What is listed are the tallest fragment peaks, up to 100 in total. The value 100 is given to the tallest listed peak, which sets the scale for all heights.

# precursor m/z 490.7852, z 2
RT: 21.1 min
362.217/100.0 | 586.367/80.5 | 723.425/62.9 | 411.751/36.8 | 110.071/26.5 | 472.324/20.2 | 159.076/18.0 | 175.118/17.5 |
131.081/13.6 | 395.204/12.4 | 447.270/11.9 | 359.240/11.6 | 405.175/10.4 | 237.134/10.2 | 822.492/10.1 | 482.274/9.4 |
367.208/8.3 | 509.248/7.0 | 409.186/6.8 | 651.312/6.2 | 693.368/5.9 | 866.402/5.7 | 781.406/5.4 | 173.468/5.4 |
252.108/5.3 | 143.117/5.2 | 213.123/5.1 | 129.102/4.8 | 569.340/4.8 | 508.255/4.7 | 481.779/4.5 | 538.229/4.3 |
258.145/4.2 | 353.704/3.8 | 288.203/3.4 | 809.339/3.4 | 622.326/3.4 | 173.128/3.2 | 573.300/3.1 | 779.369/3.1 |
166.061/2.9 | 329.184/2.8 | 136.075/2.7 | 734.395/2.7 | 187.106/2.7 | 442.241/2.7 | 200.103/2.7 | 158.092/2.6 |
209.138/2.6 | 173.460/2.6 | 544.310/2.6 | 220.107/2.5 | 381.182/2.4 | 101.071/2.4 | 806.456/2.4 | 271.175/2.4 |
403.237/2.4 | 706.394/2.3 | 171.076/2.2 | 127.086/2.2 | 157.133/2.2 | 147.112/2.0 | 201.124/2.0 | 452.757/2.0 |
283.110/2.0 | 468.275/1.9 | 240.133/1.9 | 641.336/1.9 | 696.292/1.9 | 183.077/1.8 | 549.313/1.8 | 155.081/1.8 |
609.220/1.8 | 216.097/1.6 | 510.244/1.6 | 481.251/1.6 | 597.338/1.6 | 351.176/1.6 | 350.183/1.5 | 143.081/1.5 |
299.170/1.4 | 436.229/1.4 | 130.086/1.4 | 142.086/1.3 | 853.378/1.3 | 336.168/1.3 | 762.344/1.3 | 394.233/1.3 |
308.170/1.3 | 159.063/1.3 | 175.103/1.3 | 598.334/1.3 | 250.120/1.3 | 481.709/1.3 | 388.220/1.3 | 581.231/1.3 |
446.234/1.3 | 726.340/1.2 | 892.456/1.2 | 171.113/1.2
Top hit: SAVHNLALR, 99%
Modified residues: none; Formula: C42H73N15O12; Error: -0.5 ppm
Labelled peaks:
362.217 → y6++
586.367 → y5
723.425 → y6
411.751 → y7++
110.071 → Imm-H
472.324 → y4
159.076 → b2
175.118 → y1
131.081 → a2
395.204 → b4
447.270 → y8++
359.240 → y3
237.134 → int VH
822.492 → y7
482.274 → prec-NH3++
367.208 → a4
509.248 → b5
693.368 → b7
252.108 → int HN
143.117 → int AV-CO
569.340 → y5-NH3
481.779 → prec-H2O++
258.145 → b3
353.704 → y6-NH3++
288.203 → y2
622.326 → b6
158.092 → y1-NH3
209.138 → int VH-CO
806.456 → b8
271.175 → y2-NH3
403.237 → y7-NH3++
706.394 → y6-NH3
240.133 → b3-H2O
481.251 → a5
351.176 → int VHN
299.170 → int NLA
436.229 → int HNLA
308.170 → int AVH
171.113 → int AV

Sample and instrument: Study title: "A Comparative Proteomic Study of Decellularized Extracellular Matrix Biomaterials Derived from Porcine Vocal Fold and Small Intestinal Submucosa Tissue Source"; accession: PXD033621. The sample under study is from Sus scrofa. Sample details: material: small intestinal submucosa; treatment: decellularized (commercial). The digesting enzyme was trypsin. MS instrument: Orbitrap Fusion.